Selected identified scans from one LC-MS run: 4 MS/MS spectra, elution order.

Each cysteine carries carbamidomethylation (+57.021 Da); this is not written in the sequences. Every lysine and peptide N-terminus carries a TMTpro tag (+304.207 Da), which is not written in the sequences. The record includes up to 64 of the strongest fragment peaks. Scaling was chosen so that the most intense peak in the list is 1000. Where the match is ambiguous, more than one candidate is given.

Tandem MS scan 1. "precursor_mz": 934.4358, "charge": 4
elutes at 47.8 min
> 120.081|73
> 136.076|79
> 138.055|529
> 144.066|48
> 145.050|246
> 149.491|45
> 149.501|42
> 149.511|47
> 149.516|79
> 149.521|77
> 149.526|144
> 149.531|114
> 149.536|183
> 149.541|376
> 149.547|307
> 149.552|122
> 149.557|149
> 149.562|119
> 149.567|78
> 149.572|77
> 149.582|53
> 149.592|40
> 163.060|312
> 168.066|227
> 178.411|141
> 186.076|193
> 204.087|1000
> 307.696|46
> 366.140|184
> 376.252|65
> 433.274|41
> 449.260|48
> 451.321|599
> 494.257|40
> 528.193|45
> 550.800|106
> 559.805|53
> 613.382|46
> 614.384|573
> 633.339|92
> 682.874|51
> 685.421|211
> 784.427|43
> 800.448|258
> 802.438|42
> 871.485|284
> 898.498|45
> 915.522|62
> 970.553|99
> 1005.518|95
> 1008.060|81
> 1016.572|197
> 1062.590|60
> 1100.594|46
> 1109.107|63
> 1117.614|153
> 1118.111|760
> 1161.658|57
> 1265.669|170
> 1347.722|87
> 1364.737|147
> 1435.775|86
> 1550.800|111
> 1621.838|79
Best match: AGPN(+1702.58)GTLFVADAYK, probability 90%
Modifications: an N-glycan of composition HexNAc2Hex8 on N4 | Observed mass: 3733.714 Da | Residues whose order the peaks leave open: P3-T6
Annotation: 120.081 imm. F; 136.076 imm. Y; 138.055 HexNAc fragment; 144.066 HexNAc fragment; 168.066 HexNAc-2H2O; 186.076 HexNAc-H2O; 204.087 HexNAc; 307.696 y2 2+; 366.140 HexHexNAc; 376.252 b1; 433.274 b2; 451.321 y1; 528.193 Hex2HexNAc; 550.800 y7-NH3 2+; 614.384 y2; 685.421 y3; 784.427 b6-H2O; 800.448 y4; 802.438 b6; 871.485 y5; 898.498 b7-NH3; 915.522 b7; 970.553 y6; 1016.572 Y0 2+; 1062.590 b8; 1100.594 y7-NH3; 1117.614 y7; 1118.111 Y1 2+; 1161.658 b9; 1347.722 b11

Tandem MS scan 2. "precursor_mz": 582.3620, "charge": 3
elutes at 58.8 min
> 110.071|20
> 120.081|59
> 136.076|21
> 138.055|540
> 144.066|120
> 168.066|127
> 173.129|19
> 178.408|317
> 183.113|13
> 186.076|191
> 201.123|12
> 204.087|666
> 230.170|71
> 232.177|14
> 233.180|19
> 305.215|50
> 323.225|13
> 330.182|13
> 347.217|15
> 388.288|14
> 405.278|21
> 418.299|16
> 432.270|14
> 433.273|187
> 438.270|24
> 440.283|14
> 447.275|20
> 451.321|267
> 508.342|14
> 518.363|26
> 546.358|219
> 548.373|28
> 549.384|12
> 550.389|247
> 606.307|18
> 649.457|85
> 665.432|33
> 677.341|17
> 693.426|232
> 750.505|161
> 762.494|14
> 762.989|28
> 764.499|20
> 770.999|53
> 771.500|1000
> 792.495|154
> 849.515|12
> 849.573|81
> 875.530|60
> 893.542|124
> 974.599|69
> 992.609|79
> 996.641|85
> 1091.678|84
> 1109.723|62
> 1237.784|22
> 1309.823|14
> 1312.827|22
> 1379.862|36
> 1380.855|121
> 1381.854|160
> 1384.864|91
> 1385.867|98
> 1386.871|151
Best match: QLFVT(+203.08)VVK, probability 90%
Modifications: O-linked sugar of composition HexNAc1 on T5 | Observed mass: 1744.064 Da | Residues whose order the peaks leave open: none
Annotation: 120.081 imm. F; 138.055 HexNAc fragment; 144.066 HexNAc fragment; 168.066 HexNAc-2H2O; 173.129 int VT-CO; 183.113 int VT-H2O; 186.076 HexNAc-H2O; 201.123 int VT; 204.087 HexNAc; 305.215 tag ion; 405.278 a1; 433.273 b1; 451.321 y1; 518.363 a2; 546.358 b2; 550.389 y2; 649.457 y3; 665.432 a3; 693.426 b3; 750.505 y4; 764.499 a4; 771.500 Y0 2+; 792.495 b4; 849.573 y5; 875.530 b5-H2O; 893.542 b5; 974.599 b6-H2O; 992.609 b6; 996.641 y6; 1091.678 b7; 1109.723 y7

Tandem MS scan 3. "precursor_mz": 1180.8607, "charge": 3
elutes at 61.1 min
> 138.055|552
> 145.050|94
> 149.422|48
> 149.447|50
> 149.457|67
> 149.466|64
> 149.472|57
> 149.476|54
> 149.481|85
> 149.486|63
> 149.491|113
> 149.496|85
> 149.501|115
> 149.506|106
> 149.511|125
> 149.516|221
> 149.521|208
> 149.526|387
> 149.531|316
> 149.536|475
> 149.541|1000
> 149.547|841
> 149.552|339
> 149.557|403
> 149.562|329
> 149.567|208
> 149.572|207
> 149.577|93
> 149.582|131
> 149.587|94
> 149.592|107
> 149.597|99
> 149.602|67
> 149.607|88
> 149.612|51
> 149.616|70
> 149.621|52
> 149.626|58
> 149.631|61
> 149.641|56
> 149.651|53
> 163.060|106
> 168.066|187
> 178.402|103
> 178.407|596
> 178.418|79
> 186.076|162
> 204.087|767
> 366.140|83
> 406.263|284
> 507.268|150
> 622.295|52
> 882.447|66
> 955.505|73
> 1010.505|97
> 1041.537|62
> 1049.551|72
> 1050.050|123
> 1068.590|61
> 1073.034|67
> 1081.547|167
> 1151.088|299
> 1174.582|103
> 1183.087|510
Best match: TPM(+15.99)TN(+1378.48)SSIQFLDNAFR, probability 90%
Modifications: oxidation on M3 and an N-glycan of composition HexNAc2Hex6 on N5 | Observed mass: 3539.560 Da | Residues whose order the peaks leave open: P2-I8, F10-L11, N13-R16
Annotation: 138.055 HexNAc fragment; 168.066 HexNAc-2H2O; 186.076 HexNAc-H2O; 204.087 HexNAc; 366.140 HexHexNAc; 406.263 b1; 507.268 y4; 622.295 y5; 882.447 y7; 1010.505 y8; 1081.547 Y0 2+; 1183.087 Y1 2+

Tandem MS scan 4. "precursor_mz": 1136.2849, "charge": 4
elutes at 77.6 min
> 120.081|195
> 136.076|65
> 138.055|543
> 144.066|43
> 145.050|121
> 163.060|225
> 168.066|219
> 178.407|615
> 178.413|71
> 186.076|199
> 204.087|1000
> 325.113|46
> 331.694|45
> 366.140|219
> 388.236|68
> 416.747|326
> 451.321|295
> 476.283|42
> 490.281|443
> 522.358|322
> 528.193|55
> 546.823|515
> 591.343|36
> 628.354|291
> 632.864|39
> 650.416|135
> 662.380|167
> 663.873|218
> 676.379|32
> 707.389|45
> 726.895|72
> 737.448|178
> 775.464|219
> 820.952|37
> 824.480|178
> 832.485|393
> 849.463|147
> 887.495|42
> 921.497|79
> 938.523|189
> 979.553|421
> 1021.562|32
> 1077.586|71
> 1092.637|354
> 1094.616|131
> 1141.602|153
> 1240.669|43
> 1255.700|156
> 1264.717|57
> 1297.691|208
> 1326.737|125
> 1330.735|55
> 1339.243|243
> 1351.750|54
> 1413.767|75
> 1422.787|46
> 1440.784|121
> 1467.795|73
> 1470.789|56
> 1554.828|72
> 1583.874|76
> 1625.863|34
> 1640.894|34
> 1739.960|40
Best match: GQTALGFLYASGLGVN(+1864.63)SSQAK, probability 90%
Modifications: an N-glycan of composition HexNAc2Hex9 on N16 | Observed mass: 4541.110 Da | Residues whose order the peaks leave open: G1-T3
Annotation: 120.081 imm. F; 136.076 imm. Y; 138.055 HexNAc fragment; 144.066 HexNAc fragment; 168.066 HexNAc-2H2O; 186.076 HexNAc-H2O; 204.087 HexNAc; 366.140 HexHexNAc; 451.321 y1; 522.358 y2; 528.193 Hex2HexNAc; 591.343 b3; 632.864 y10 2+; 650.416 y3; 662.380 b4; 676.379 y11 2+; 737.448 y4; 775.464 b5; 824.480 y5; 832.485 b6; 921.497 y6-NH3; 938.523 y6; 979.553 b7; 1077.586 y8-NH3; 1092.637 b8; 1094.616 y8; 1255.700 b9; 1264.717 y10; 1326.737 b10; 1339.243 Y0 2+; 1351.750 y11; 1413.767 b11; 1422.787 y12; 1440.784 Y1 2+; 1470.789 b12; 1583.874 b13; 1640.894 b14; 1739.960 b15

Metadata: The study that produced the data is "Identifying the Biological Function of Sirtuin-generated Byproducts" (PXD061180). Species of origin: Homo sapiens. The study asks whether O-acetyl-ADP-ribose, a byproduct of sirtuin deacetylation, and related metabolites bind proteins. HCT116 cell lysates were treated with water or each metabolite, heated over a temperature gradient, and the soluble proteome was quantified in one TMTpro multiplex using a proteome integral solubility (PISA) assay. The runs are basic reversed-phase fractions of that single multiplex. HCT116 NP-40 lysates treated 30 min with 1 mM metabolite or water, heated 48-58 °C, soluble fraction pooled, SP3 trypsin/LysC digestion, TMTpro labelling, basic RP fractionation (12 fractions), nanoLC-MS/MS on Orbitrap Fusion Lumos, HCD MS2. Sample details: strain: HCT116; material: cell lysate; extract: soluble fraction after 48-58 °C heat gradient; multiplexed treatments: water control, O-acetyl-ADP-ribose, ADP-ribose, nicotinamide, NAD, AMP (1 mM each). Proteins were cut into peptides with trypsin. Measured on Orbitrap Fusion Lumos (HCD).